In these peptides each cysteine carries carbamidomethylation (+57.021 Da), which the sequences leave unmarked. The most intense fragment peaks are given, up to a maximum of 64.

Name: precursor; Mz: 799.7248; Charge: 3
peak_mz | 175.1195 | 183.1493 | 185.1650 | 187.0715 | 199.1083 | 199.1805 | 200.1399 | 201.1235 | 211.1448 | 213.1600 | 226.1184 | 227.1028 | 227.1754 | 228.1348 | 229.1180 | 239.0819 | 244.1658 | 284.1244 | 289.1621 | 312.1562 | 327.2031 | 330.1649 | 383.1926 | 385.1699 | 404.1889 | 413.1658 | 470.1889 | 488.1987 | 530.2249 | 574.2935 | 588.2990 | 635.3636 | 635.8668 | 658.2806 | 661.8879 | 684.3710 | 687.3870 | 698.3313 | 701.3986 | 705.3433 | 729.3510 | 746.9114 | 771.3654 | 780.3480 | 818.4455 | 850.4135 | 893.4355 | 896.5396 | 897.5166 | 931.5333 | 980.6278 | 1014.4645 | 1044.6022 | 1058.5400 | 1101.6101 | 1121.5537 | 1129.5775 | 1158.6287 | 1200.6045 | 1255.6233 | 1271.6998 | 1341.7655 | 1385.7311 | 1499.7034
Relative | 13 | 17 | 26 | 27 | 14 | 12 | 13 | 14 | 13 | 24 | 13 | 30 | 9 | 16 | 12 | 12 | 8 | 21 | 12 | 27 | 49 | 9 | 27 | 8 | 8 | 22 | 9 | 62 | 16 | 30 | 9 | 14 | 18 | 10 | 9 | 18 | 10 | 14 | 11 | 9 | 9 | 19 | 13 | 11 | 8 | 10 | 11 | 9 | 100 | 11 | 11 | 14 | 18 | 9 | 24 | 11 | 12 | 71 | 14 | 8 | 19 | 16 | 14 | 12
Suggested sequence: [Gln->pyro-Glu]-QSLAM[Oxidation]QLNEKLEDVTPLPEGEG
Certainty: 90%
Other contenders: none found
Formula: C102H165N25O39S
Mass error: +4.5 ppm
Matched intensity: 25%
Bond coverage: 10 of 21
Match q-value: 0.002
Neutral mass: 2396.153 Da
Residues whose order the peaks leave open: Q1-L3, N8-E9, K10-L11, E12-D13, V14-T15, P16-L17, P18-G22
Matched peaks: 488.1987 [y5], 187.0715 [y2-H2O], 312.1562 [b3], 383.1926 [b4], 413.1658 [internal PEGE], 284.1244 [internal PEG], 530.2249 [b5], 1014.4645 [b9], 698.3313 [y7], 771.3654 [b7], 1499.7034 [b13], 850.4135 [b15(2+)], 658.2806 [b6], 470.1889 [y5-H2O], 1255.6233 [b11]

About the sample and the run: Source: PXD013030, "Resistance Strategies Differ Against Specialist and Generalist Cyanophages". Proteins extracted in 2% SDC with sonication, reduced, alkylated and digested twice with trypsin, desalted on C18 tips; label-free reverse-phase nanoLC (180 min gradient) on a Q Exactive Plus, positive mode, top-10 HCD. The proteins underwent trypsin digestion. The fragmentation method was HCD.